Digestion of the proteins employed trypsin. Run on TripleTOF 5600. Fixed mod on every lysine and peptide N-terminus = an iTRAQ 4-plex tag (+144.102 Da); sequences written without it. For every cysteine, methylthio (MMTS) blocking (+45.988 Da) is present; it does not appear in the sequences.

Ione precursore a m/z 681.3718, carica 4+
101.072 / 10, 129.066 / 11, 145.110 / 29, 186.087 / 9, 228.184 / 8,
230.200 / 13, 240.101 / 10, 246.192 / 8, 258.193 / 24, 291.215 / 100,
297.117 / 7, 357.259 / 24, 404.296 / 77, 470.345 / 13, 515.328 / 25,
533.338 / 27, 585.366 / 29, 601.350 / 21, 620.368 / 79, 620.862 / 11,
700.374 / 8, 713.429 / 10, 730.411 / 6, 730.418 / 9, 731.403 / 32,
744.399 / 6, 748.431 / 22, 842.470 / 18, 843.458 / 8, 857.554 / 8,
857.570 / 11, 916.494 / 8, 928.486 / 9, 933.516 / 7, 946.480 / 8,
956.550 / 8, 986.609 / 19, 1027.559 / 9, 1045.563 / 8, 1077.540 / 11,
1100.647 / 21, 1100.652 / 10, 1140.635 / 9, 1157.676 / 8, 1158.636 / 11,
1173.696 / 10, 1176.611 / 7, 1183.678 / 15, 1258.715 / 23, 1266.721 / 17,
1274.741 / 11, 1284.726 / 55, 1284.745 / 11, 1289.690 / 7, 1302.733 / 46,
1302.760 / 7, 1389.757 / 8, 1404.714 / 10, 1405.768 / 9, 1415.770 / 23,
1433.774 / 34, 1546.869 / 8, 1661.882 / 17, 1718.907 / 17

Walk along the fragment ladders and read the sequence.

For the precursor at m/z 681.3718 in charge state 4+, the neutral mass is 2721.458 Da.

y-ion series, C-terminus onward, starting at 19.018 (water plus a proton):
y1 291.215: +272.197 = K(+144.10)
y2 404.296: +113.081 = L/I
y3 533.338: +129.042 = E
y4 620.368: +87.030 = S
y5 748.431: +128.063 = Q
y7 933.516: +185.085 = a gap that could be A + N, or G + Q
y? 1176.611: +243.095 = a gap that could be D + Q, or E + N, or G + W
y? 1289.690: +113.079 = L/I
Delta mass, final y ion to intact peptide (MH+): 1432.78 = a stretch that the mass alone does not identify

Reading the b ions from the N-terminus, with a proton (1.007) as the start:
b1 258.193: +257.186 = L/I with the terminal +144.10
b2 357.259: +99.066 = V
b3 470.345: +113.086 = L/I
b4 585.366: +115.021 = D
b5 857.570: +272.204 = K(+144.10)
b6 986.609: +129.039 = E
b7 1100.652: +114.043 = N
b9 1302.760: +202.108 = a mass that would fit T + T
b11 1546.869: +244.109 = a gap that could be F + P, or L/I + M
b12 1661.882: +115.013 = D
b13 1718.907: +57.025 = G

Between the cleavages of b 1302.760 and y 1289.690, by the precursor mass: 131.02 = M
Between the cleavages of b 1718.907 and y 933.516, by the precursor mass: 71.05 = A

Combined: LVLDKEN[202.108]MLDGA[185.085]QSELK. These steps give only the mass of each gap. Leu and Ile weigh the same, so both are written L.

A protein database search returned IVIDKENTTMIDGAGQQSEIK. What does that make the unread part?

202.108: TT, 202.095 by calculation
185.085: GQ, 185.080 by calculation
Total: 2721.458 Da calculated, 2721.458 Da from the precursor.

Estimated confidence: 0.99
Peak identities:
| m/z | ion |
|---|---|
| 291.215 | y1 +K |
| 404.296 | y2 +I |
| 533.338 | y3 +E |
| 620.368 | y4 +S |
| 748.431 | y5 +Q |
| 933.516 | y7 +GQ |
| 1176.611 | y10 +DGA |
| 1289.690 | y11 +I |
| 258.193 | b1 +I |
| 357.259 | b2 +V |
| 470.345 | b3 +I |
| 585.366 | b4 +D |
| 857.570 | b5 +K |
| 986.609 | b6 +E |
| 1100.652 | b7 +N |
| 601.350 | b8^2 +T |
| 1302.760 | b9 +T |
| 1433.774 | b10 +M |
| 1546.869 | b11 +I |
| 1661.882 | b12 +D |
| 1718.907 | b13 +G |
| 515.328 | y3-H2O |
| 730.418 | y5-H2O |
| 731.403 | y5-NH3 |
| 916.494 | y7-NH3 |
| 1183.678 | b8-H2O |
| 1284.745 | b9-H2O |
| 1415.770 | b10-H2O |
| 230.200 | a1 |
| 129.066 | int(GA) |
| 186.087 | int(GQ) |
| 101.072 | imm. Q |
| 145.110 | cleaved tag |